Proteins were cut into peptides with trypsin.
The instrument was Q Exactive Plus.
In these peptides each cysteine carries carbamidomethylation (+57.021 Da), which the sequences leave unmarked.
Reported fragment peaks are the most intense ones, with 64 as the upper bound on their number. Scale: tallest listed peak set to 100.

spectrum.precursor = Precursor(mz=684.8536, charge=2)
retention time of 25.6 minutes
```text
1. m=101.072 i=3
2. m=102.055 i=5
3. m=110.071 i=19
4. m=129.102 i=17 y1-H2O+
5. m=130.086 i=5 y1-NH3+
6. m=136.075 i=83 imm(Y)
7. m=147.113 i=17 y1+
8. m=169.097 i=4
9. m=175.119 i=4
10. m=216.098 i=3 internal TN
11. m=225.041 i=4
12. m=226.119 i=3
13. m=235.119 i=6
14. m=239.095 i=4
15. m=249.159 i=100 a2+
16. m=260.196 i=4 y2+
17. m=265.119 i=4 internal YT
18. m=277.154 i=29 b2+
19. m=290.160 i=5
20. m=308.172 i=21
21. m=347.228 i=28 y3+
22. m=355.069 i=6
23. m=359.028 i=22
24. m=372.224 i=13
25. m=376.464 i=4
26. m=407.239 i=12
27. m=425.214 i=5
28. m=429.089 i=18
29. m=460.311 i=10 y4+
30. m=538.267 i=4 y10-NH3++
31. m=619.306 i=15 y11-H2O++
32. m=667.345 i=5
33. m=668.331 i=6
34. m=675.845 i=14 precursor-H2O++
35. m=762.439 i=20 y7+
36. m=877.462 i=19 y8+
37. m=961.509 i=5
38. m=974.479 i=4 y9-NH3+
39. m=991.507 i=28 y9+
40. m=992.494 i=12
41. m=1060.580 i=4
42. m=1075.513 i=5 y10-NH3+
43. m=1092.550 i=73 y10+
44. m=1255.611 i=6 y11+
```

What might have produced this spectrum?
LYTNDSNTISLK - confident, 99%

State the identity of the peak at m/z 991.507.
mz=991.507; ion=y9+; description=the last 9 residues (NDSNTISLK), charge 1+

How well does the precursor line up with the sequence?
The theoretical value, m/z 684.8539, yields a relative error of -0.4 ppm.

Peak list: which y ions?
y1, y2, y3, y4, y7, y8, y9, y10 and y11.

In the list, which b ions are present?
b2.